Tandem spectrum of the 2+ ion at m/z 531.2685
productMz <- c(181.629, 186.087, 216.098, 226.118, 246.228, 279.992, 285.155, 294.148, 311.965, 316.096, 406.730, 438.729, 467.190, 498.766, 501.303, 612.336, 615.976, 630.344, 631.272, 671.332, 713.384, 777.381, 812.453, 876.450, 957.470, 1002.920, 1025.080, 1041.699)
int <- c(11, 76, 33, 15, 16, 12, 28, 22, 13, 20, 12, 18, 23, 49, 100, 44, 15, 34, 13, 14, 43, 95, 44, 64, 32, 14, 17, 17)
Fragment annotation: y(5) 501.30; y(6) +E 630.34; y(7) +M(ox) 777.38; y(8) +V 876.45; y(8)++ 438.73; b(2) +NA 186.09; b(3) +V 285.16; y(6)-H2O 612.34; y(7)-CH4SO 713.38; y(8)-CH4SO 812.45; y(8)-CH4SO++ 406.73
Peptide candidates:
  NAVM(ox)EPGSLK - 0.90
Mods: oxidation on M4
Formula: C44H76N12O16S
Mass error: +0.1 ppm
Intensity explained: 63%
Bond coverage: 4 of 9
From protein: Geranylgeranyl hydrogenase BchP, putative (CT1232, Q8KD24)
Protein positions: 257-266
Precursor neutral mass: 1060.522 Da

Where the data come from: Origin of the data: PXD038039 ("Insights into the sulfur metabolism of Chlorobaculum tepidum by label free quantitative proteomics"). Species: Chlorobaculum tepidum TLS. Experimental condition: material: whole cell lysate; time: 40 hours post incubation. The enzyme used for digestion was trypsin. Fragment ions were generated by HCD.